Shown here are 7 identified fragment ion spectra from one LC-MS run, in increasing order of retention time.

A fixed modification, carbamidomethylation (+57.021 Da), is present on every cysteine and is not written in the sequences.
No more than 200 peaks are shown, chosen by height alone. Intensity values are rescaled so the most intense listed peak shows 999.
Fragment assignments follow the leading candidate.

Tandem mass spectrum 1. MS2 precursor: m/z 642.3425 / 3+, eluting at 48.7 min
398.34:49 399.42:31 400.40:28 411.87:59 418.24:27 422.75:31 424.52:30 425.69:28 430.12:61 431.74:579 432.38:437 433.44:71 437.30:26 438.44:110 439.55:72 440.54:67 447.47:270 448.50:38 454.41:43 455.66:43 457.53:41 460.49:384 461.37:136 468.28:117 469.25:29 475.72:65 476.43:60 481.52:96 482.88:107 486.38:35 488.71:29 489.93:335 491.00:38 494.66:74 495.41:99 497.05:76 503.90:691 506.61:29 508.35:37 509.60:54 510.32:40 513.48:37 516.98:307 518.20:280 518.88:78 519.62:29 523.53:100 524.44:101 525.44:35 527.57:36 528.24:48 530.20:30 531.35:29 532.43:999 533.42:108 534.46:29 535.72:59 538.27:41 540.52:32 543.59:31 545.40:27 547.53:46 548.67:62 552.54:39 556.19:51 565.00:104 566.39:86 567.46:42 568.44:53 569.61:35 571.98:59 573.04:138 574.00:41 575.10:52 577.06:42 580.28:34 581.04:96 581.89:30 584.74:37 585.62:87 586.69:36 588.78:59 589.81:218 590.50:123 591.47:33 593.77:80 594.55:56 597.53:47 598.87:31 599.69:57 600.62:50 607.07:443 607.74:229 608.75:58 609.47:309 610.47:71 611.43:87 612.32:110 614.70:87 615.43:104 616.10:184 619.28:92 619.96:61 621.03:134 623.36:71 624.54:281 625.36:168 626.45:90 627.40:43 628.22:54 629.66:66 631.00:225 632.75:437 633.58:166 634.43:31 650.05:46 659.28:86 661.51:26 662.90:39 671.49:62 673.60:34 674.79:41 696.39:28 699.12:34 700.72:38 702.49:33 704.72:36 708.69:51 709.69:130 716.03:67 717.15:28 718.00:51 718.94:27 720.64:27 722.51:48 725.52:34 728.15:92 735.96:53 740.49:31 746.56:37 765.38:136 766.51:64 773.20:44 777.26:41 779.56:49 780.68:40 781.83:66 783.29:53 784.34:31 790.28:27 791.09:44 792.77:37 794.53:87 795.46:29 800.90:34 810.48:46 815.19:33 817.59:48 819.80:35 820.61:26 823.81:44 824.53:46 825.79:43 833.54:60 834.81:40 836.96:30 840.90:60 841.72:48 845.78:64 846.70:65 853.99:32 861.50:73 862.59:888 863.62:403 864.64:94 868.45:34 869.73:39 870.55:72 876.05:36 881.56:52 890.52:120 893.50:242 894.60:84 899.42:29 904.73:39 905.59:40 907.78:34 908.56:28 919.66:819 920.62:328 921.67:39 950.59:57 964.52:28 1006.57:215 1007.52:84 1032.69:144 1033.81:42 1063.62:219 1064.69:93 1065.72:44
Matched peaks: 609.47 (y(5)), 862.59 (y(8) +PGV), 919.66 (y(9) +G), 460.49 (y(9)²⁺), 1032.69 (y(10) +L), 516.98 (y(10)²⁺), 566.39 (y(11)²⁺ +V), 893.50 (b(9)), 447.47 (b(9)²⁺), 1006.57 (b(10) +L), 503.90 (b(10)²⁺), 1063.62 (b(11) +G), 532.43 (b(11)²⁺), 581.04 (b(12)²⁺ +P), 709.69 (b(15)²⁺ +GVT), 438.44 (b(9)-H2O²⁺), 610.47 (y(5) M+1), 863.62 (y(8) M+1), 894.60 (b(9) M+1), 920.62 (y(9) M+1), 1007.52 (b(10) M+1), 1033.81 (y(10) M+1), 1064.69 (b(11) M+1)
Potential peptides:
1. GAPHTSDQVLGPGVTYVVK, probability 99%
Molecular formula: C86H137N23O27 | Theoretical neutral mass: 1924.0054 Da | Cleavages seen: 7 of 18 | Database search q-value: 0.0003 | Stretches of unproven order: G1-Q8, G13-V14, Y16-K19

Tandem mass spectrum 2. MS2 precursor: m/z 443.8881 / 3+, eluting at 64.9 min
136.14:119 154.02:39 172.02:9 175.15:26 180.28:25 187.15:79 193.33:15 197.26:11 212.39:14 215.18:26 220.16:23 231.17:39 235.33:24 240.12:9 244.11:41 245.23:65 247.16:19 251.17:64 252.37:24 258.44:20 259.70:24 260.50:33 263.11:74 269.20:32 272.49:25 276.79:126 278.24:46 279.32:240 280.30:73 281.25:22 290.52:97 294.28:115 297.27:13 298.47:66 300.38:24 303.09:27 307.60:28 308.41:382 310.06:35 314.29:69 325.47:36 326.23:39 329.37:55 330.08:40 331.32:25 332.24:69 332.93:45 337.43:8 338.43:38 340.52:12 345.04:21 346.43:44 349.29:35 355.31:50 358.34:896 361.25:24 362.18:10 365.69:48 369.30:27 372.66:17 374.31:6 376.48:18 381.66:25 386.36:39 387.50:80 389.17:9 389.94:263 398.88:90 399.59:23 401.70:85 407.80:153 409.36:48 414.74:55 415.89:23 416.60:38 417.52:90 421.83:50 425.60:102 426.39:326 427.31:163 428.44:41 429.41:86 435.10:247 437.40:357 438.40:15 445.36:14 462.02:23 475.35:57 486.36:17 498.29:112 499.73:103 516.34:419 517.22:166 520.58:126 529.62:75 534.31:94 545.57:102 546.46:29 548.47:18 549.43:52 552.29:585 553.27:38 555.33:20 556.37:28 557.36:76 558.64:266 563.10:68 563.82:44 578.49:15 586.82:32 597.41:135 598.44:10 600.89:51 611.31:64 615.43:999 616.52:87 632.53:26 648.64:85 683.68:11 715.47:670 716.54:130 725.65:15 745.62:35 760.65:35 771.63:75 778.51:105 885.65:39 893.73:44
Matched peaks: 175.15 (y(1) +R), 437.40 (y(3) +FD), 552.29 (y(4) +D), 276.79 (y(4)²⁺), 715.47 (y(5) +Y), 358.34 (y(5)²⁺), 407.80 (y(6)²⁺ +V), 558.64 (y(9)²⁺ +VMA), 215.18 (b(2) +TL), 314.29 (b(3) +V), 516.34 (b(5) +MA), 615.43 (b(6) +V), 308.41 (b(6)²⁺), 778.51 (b(7) +Y), 389.94 (b(7)²⁺), 534.31 (y(4)-H2O), 398.88 (y(6)-H2O²⁺), 597.41 (b(6)-H2O), 136.14 (imm Y), 438.40 (y(3) M+1), 517.22 (b(5) M+1), 553.27 (y(4) M+1), 598.44 (b(6)-H2O M+1), 616.52 (b(6) M+1), 716.54 (y(5) M+1)
Potential peptides:
1. TLVMAVYDFDR, probability 99%
Molecular formula: C60H92N14O18S | Theoretical neutral mass: 1328.6435 Da | Cleavages seen: 7 of 10 | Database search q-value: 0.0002 | Stretches of unproven order: T1-L2, M4-A5, F9-D10

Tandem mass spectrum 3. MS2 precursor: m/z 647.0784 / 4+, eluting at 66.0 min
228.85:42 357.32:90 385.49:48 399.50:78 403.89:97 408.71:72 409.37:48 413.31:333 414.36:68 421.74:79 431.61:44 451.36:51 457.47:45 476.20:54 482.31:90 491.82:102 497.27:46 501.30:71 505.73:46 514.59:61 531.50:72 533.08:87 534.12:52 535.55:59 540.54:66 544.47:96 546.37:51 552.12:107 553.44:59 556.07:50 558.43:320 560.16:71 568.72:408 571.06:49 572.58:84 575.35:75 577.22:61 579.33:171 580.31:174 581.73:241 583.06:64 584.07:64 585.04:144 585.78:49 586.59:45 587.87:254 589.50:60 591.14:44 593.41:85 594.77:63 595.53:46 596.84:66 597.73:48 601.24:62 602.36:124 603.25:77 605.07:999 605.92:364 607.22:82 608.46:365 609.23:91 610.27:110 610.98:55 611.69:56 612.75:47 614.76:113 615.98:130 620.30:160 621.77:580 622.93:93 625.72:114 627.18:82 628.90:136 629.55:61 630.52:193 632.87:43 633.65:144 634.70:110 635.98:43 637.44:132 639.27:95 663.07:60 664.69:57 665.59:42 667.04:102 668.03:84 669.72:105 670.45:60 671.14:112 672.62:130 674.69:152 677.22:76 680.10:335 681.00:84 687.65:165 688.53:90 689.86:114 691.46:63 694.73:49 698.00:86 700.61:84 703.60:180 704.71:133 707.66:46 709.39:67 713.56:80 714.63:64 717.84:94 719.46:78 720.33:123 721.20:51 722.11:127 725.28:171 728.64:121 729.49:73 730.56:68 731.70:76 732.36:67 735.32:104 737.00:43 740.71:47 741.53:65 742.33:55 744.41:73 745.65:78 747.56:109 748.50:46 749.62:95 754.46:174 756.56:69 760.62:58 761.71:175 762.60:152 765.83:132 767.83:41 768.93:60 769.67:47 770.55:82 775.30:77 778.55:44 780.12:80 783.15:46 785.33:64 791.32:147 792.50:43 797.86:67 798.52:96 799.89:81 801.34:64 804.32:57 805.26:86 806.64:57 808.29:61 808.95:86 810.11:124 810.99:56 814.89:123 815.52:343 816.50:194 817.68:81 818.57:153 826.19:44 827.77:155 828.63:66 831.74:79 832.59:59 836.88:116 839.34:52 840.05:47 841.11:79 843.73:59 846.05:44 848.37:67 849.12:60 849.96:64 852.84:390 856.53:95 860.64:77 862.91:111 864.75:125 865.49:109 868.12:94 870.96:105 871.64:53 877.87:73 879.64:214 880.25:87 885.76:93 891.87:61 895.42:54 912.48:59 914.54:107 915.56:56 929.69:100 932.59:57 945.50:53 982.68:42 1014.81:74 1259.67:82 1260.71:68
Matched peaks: 357.32 (y(3) +PIK), 501.30 (y(5) +GS), 558.43 (y(6) +G), 815.52 (y(8) +QE), 914.54 (y(9) +V), 703.60 (y(14)²⁺), 929.69 (y(18)²⁺), 413.31 (b(6)), 798.52 (y(8)-NH3), 414.36 (b(6) M+1), 816.50 (y(8) M+1), 915.56 (y(9) M+1)
Potential peptides:
1. AGGAGVPAFYTSTGYGTLVQEGGSPIK, probability 90%
Molecular formula: C116H177N29O38 | Theoretical neutral mass: 2584.2809 Da | Cleavages seen: 8 of 26 | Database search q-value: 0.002 | Stretches of unproven order: A1-V6, P7-F9, Y10-T13, G14-L18, Q20-E21, G23-S24, P25-K27

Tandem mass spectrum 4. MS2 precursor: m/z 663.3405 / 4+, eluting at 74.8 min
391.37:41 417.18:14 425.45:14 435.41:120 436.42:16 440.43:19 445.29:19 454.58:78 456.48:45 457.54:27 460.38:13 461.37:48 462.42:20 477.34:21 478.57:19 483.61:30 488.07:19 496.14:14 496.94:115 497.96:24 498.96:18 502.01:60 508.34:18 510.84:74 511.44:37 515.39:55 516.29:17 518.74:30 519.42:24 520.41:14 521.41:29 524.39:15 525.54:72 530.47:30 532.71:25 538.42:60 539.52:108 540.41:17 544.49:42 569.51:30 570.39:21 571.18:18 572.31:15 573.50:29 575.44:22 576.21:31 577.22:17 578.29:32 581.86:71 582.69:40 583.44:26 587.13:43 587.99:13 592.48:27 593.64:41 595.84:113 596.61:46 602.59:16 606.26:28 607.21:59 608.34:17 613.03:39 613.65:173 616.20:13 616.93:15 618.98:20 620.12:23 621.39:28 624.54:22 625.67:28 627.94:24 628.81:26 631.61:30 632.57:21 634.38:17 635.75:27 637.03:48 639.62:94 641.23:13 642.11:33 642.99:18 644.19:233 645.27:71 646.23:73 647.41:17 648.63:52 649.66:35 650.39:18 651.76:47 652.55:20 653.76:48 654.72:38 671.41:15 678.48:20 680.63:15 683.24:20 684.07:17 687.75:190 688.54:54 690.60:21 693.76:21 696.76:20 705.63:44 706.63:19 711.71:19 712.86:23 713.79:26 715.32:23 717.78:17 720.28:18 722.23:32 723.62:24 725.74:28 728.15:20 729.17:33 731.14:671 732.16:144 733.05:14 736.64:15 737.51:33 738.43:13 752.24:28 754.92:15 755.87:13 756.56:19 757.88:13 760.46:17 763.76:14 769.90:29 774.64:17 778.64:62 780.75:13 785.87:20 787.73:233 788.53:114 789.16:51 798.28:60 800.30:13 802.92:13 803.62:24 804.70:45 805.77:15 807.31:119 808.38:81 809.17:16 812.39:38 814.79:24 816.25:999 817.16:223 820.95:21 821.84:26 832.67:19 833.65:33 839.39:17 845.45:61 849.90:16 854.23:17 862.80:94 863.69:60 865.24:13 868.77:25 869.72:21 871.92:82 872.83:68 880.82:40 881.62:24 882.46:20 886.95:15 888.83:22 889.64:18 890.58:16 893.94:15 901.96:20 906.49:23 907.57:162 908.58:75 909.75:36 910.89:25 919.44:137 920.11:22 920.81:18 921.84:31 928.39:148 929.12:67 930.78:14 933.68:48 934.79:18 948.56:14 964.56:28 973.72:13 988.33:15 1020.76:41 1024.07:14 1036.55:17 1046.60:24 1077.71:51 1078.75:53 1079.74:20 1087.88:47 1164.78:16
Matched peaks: 477.34 (y(4)), 606.26 (y(5) +E), 687.75 (y(12)²⁺), 731.14 (y(13)²⁺ +S), 787.73 (y(14)²⁺ +L), 816.25 (y(15)²⁺ +G), 907.57 (b(8)), 539.52 (b(10)²⁺ +IG), 595.84 (b(11)²⁺ +L), 639.62 (b(12)²⁺ +S), 908.58 (b(8) M+1)
Potential peptides:
1. LEHLVLSDIGLSSIHFPDAEIGCK, probability 90%
Molecular formula: C118H188N30O37S | Theoretical neutral mass: 2649.3472 Da | Cleavages seen: 7 of 23 | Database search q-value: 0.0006 | Stretches of unproven order: L1-D8, S13-A19, I21-K24

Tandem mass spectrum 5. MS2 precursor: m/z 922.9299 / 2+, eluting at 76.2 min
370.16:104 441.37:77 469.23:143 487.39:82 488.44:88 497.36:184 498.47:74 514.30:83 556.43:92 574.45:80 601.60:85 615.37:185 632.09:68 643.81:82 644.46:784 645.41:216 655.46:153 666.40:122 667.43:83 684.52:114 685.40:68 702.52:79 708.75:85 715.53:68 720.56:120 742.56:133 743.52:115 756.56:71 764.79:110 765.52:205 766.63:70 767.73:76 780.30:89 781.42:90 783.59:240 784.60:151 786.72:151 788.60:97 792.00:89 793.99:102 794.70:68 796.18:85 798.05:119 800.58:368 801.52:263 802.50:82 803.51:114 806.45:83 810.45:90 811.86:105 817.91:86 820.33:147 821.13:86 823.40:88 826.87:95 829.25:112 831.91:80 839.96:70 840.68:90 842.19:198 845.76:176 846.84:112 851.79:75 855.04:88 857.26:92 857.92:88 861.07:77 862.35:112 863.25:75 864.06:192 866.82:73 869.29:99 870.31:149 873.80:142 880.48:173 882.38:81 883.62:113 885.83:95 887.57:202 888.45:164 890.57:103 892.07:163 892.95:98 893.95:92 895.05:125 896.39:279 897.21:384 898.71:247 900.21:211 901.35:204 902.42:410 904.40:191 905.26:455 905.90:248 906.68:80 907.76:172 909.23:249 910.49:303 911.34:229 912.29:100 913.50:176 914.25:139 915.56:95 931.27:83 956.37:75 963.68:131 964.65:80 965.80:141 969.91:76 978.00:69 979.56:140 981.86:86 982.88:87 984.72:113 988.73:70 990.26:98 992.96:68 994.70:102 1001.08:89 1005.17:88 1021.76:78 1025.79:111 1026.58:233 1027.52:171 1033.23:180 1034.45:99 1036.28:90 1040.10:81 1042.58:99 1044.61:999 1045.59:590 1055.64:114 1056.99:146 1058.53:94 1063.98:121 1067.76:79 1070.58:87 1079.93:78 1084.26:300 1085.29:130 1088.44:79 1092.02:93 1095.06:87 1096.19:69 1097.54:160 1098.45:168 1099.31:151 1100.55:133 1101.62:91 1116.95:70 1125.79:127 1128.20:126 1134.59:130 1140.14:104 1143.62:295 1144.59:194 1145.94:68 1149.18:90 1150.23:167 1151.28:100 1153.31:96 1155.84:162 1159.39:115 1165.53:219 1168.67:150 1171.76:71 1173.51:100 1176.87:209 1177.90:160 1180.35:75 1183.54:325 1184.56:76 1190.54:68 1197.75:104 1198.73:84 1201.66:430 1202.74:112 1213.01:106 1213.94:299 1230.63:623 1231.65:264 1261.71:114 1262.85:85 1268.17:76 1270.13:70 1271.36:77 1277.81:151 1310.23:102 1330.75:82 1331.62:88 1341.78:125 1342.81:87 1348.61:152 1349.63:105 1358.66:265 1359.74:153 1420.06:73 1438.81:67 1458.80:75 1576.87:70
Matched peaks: 497.36 (y(4)), 644.46 (y(5) +F), 743.52 (y(6) +V), 800.58 (y(7) +G), 915.56 (y(8) +D), 1044.61 (y(9) +E), 1143.62 (y(10) +V), 1230.63 (y(11) +S), 487.39 (b(4)), 615.37 (b(5) +Q), 702.52 (b(6) +S), 801.52 (b(7) +V), 1201.66 (b(11)), 1348.61 (b(12) +F), 1576.87 (b(14) +DI), 913.50 (b(8)-NH3), 1183.54 (b(11)-H2O), 498.47 (y(4) M+1), 645.41 (y(5) M+1), 802.50 (b(7) M+1), 1144.59 (y(10) M+1), 1202.74 (b(11) M+1), 1231.65 (y(11) M+1), 1349.63 (b(12) M+1)
Potential peptides:
1. EEEVQSVEDGVFDIHL, probability 99%
Molecular formula: C80H121N19O31 | Theoretical neutral mass: 1843.8476 Da | Cleavages seen: 10 of 15 | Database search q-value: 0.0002 | Stretches of unproven order: E1-V4, D13-I14, H15-L16

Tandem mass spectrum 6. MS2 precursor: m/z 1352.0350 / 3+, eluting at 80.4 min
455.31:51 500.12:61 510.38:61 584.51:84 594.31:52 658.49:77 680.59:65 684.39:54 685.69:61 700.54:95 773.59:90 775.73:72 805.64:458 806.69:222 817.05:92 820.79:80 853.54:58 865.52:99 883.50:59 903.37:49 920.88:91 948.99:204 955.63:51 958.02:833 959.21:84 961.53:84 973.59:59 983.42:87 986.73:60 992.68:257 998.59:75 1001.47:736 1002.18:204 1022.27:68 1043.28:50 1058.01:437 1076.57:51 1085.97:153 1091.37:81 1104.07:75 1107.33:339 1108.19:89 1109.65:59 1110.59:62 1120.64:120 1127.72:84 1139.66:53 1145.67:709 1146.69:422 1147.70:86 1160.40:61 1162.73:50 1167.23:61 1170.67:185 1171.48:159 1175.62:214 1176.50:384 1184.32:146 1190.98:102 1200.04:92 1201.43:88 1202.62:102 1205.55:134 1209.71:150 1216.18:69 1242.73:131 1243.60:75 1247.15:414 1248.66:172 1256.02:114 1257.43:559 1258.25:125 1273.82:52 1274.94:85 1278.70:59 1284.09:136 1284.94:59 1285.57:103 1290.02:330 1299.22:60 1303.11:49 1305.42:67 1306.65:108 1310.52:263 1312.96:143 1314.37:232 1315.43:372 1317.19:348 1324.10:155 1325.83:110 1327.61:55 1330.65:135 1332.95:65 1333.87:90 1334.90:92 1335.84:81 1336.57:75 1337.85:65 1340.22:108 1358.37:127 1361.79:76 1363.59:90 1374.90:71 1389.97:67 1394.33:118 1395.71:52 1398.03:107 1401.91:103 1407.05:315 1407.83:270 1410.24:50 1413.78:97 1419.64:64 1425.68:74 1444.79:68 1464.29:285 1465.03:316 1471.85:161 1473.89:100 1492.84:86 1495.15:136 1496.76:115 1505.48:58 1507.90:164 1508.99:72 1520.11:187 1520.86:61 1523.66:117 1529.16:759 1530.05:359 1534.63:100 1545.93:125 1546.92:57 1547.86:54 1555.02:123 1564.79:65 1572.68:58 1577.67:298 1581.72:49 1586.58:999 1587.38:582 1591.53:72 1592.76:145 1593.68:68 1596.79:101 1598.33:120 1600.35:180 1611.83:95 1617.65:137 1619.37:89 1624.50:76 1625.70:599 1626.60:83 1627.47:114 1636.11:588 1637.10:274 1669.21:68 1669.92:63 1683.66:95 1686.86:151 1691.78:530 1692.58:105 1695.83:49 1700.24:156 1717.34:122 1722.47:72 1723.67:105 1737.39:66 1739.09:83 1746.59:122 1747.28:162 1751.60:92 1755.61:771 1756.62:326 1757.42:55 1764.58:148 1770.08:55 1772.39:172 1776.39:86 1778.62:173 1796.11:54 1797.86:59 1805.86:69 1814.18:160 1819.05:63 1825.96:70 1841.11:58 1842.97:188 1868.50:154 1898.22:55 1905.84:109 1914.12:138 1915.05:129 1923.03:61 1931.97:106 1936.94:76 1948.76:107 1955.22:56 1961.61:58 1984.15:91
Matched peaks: 658.49 (y(6)), 805.64 (y(7) +F), 1145.67 (y(10) +PQD), 1273.82 (y(11) +K), 1374.90 (y(12) +T), 1545.93 (y(14) +GN), 773.59 (y(14)²⁺), 817.05 (y(15)²⁺ +S), 1914.12 (y(18) +PAL), 958.02 (y(18)²⁺), 1001.47 (y(19)²⁺ +S), 1107.33 (y(21)²⁺ +VI), 1175.62 (y(22)²⁺ +H), 1257.43 (y(23)²⁺ +Y), 1407.05 (y(26)²⁺ +DAI), 1464.29 (y(27)²⁺ +D), 1529.16 (y(28)²⁺ +E), 1586.58 (y(29)²⁺ +D), 1636.11 (y(30)²⁺ +V), 1700.24 (y(31)²⁺ +Q), 1176.50 (y(32)³⁺ +Q), 1247.15 (y(34)³⁺ +LV), 1290.02 (y(35)³⁺ +E), 1984.15 (y(36)²⁺ +V), 883.50 (b(8)), 998.59 (b(9) +D), 1242.73 (b(11) +ED), 1625.70 (b(30)²⁺), 510.38 (b(5)-H2O), 865.52 (b(8)-H2O), 1109.65 (b(10)-H2O), 1523.66 (b(14)-H2O), 1686.86 (b(15)-H2O), 1058.01 (y(20)²⁺ or y(29)³⁺), 806.69 (y(7) M+1), 1146.69 (y(10) M+1), 1243.60 (b(11) M+1), 1546.92 (y(14) M+1), 1915.05 (y(18) M+1)
Potential peptides:
1. SVELVQQVDEDDAIYHVISPALSGNTKPQDFVILASR, probability 99%
Molecular formula: C179H285N47O60 | Theoretical neutral mass: 4053.0695 Da | Cleavages seen: 22 of 36 | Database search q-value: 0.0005 | Stretches of unproven order: L4-V5, D12-I14, V17-I18, P20-L22, G24-N25, P28-D30, V32-R37

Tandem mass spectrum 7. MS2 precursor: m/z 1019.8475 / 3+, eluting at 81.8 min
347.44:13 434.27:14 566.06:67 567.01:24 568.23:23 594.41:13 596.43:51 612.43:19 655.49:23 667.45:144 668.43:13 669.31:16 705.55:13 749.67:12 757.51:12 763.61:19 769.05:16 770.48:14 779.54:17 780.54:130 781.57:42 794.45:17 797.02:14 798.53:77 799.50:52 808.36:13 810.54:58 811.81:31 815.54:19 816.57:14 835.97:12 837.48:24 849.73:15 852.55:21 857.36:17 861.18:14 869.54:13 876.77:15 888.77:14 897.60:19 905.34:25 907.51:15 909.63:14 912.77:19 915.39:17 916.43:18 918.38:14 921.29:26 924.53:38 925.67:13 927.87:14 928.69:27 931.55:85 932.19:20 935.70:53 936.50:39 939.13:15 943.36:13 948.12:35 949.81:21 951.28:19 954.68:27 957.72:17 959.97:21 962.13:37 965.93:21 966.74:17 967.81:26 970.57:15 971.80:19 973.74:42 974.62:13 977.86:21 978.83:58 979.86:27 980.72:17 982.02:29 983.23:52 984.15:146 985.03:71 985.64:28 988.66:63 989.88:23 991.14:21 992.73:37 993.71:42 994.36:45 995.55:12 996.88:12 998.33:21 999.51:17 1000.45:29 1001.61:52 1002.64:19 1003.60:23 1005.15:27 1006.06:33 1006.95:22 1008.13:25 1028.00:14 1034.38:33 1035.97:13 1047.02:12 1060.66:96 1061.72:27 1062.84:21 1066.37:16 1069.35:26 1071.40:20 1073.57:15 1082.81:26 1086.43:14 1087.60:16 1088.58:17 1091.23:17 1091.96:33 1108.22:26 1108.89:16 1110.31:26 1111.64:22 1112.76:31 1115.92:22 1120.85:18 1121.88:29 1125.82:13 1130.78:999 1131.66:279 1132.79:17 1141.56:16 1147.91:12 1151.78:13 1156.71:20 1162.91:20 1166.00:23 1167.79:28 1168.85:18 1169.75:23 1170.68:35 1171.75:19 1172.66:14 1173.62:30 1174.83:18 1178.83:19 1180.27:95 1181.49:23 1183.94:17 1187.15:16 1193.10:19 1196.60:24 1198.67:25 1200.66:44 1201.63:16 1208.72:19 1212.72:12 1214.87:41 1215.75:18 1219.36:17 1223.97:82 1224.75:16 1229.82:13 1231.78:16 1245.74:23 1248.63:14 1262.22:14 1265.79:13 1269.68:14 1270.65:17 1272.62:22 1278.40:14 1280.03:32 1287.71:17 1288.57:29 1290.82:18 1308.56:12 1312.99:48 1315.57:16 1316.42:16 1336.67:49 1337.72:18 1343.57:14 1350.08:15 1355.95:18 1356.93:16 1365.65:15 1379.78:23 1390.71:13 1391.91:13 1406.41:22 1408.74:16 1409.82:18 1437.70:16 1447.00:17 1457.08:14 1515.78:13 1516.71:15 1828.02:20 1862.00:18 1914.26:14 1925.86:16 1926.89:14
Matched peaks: 810.54 (y(7)), 1060.66 (y(9) +SY), 1173.62 (y(10) +L), 931.55 (y(16)²⁺), 1130.78 (y(19)²⁺ +PWD), 1180.27 (y(20)²⁺ +V), 1223.97 (y(21)²⁺ +S), 798.53 (b(8)), 1196.60 (b(11) +PWD), 780.54 (b(8)-H2O), 799.50 (b(8) M+1), 1061.72 (y(9) M+1)
Potential peptides:
1. QAEVALSVPWDPSNQVYLSYYNVSSLK, probability 90%
Molecular formula: C140H209N33O44 | Theoretical neutral mass: 3056.5131 Da | Cleavages seen: 7 of 26 | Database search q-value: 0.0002 | Stretches of unproven order: Q1-L6, P9-D11, P12-Y17, S19-Y20, Y21-K27

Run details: Material from Mus musculus was analysed. Sample conditions: run type: fraction series; material: brain; extract: whole proteome, in-gel tryptic digest; fraction: 7. Proteins were subjected to digestion with trypsin. Instrument: LTQ Orbitrap; fragmentation: CID. Fragments were measured at unit resolution, so match them within 0.5 m/z.